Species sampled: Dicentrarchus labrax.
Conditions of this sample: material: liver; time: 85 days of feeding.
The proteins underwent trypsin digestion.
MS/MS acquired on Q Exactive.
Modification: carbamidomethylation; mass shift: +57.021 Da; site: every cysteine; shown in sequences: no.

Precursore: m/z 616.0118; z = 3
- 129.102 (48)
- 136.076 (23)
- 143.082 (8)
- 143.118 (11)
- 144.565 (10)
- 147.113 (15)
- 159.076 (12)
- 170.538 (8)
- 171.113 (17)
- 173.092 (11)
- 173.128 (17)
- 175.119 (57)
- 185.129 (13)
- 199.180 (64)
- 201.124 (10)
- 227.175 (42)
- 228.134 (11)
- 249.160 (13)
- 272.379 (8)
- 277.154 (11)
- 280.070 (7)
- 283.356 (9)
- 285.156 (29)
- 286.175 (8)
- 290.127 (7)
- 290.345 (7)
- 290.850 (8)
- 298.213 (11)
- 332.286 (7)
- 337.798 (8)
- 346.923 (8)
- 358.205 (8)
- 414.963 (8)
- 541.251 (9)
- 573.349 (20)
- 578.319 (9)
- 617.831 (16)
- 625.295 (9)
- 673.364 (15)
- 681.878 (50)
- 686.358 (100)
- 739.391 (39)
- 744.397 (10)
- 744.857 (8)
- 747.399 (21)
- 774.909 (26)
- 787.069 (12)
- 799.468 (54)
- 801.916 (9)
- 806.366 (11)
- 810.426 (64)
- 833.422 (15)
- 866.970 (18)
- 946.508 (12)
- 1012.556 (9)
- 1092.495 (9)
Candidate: ILAADKNFITADELRR [secure, 99%]
Modifications: none
Formula: C81H136N24O25
Precursor mass error: +1.5 ppm
Intensity explained: 45%
Bond coverage: 8 of 15
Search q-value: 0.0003
Measured neutral mass: 1845.014 Da
Stretches of unproven order: N7-D12, E13-R15
Assigned peaks: 143.082 (int. AA) | 173.092 (int. TA) | 175.119 (y1) | 185.129 (int. LA) | 199.180 (a2) | 227.175 (b2) | 286.175 (int. ITA) | 298.213 (b3) | 573.349 (y4) | 578.319 (y15^3+) | 617.831 (y10^2+) | 673.364 (y11-17^2+) | 681.878 (y11^2+) | 739.391 (y12^2+) | 774.909 (y13^2+) | 801.916 (y14-17^2+) | 810.426 (y14^2+) | 866.970 (y15^2+)